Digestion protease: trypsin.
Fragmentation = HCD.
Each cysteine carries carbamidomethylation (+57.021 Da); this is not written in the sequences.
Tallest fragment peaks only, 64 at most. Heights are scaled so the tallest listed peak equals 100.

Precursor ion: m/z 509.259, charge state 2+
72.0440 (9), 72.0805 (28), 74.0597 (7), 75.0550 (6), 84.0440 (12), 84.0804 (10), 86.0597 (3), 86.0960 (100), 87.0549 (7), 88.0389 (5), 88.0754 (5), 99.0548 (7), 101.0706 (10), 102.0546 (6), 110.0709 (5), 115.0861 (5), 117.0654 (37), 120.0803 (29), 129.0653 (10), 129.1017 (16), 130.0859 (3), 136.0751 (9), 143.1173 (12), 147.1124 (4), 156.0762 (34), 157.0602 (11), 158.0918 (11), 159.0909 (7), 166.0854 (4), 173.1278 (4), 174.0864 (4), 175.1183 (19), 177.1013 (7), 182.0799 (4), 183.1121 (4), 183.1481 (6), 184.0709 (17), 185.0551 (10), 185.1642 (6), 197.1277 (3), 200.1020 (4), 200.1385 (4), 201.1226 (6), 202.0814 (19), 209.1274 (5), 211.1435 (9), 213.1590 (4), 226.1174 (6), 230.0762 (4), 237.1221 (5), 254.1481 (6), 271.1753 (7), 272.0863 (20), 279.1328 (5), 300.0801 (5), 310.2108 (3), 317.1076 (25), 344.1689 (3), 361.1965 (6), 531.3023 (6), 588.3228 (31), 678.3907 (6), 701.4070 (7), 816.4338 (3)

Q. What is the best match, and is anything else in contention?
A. SNDIGGLWR
Certainty: almost certain, 99%

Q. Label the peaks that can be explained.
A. imm. L/I (86.10); y5 (588.32); b3 (317.11); b2 (202.08); y1 (175.12); b2-H2O (184.07); y1-NH3 (158.09); b2-NH3 (185.06); y6 (701.41); imm. N (87.05); imm. W (159.09); y4 (531.30); y2 (361.20); imm. D (88.04); b3-NH3 (300.08); a2 (174.09); y7 (816.43); y2-NH3 (344.17)